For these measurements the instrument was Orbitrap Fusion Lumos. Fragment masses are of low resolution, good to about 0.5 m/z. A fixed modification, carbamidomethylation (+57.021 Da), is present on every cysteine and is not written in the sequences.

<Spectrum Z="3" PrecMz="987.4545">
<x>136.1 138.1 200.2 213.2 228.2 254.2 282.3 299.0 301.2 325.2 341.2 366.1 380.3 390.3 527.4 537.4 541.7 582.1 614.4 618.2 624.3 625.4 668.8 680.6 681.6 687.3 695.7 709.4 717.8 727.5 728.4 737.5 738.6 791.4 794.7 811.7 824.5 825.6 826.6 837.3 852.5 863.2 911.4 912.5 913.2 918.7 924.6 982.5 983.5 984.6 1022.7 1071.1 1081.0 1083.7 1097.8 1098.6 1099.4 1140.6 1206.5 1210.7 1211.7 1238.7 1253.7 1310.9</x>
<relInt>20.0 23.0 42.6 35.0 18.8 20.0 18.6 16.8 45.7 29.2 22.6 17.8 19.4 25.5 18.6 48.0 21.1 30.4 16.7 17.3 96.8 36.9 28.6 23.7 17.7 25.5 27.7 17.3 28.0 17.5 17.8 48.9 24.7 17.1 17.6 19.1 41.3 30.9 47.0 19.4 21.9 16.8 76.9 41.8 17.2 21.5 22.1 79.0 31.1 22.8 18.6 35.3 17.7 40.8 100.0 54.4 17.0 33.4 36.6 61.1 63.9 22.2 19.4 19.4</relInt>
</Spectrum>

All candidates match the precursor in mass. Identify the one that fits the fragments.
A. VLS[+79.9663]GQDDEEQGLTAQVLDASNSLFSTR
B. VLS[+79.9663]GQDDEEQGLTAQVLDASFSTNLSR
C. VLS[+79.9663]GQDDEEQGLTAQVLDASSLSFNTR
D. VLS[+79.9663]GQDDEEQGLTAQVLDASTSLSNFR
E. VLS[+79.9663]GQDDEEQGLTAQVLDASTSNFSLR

Answer: C, VLS[+79.9663]GQDDEEQGLTAQVLDASSLSFNTR.

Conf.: 0.85
Alternative assignments: VLSGQDDEEQGLT[+79.9663]AQVLDASSLSFNTR: 0.10
Ion assignments (best match): 390.3 is y3 | 537.4 is y4 | 624.3 is y5 | 737.5 is y6 | 824.5 is y7 | 911.4 is y8 | 982.5 is y9 | 1097.8 is y10 | 1210.7 is y11 | 1083.7 is y20^2 | 213.2 is b2 | 380.3 is b3 | 527.4 is b9^2 | 826.6 is b15^2 | 1253.7 is b12-H3PO4 or y23-H2O^2 | 625.4 is y5 isotope | 738.6 is y6 isotope | 912.5 is y8 isotope | 983.5 is y9 isotope | 1098.6 is y10 isotope